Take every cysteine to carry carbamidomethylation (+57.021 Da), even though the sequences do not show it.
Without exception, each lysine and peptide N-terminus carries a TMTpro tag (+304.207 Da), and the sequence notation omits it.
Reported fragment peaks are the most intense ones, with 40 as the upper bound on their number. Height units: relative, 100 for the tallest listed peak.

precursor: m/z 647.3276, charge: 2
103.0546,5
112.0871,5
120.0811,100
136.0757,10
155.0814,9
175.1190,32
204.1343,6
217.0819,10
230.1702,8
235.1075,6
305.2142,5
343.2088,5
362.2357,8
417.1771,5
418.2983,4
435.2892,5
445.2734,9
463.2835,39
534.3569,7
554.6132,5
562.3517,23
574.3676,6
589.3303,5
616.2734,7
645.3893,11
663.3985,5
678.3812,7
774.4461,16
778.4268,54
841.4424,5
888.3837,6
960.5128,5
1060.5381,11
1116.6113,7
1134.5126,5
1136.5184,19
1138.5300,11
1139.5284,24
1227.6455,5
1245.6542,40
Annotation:
112.0871 → imm(R-NH3)
136.0757 → imm(Y)
175.1190 → y1+
305.2142 → cleaved tag
418.2983 → b1+
616.2734 → y4+
678.3812 → b3+
841.4424 → b4+
Putative IDs:
* LMEYYDR [90%]
Mods: only the fixed ones | Calculated monoisotopic mass: 1292.6396 Da | Intensity explained: 14% | Bond coverage: 4 of 6 | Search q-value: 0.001 | Species: Homo sapiens | Measured neutral mass: 1292.641 Da

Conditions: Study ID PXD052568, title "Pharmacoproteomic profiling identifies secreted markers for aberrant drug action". Biological source: Homo sapiens. Conditions of this sample: strain: HepaRG. Proteins were proteolysed with trypsin.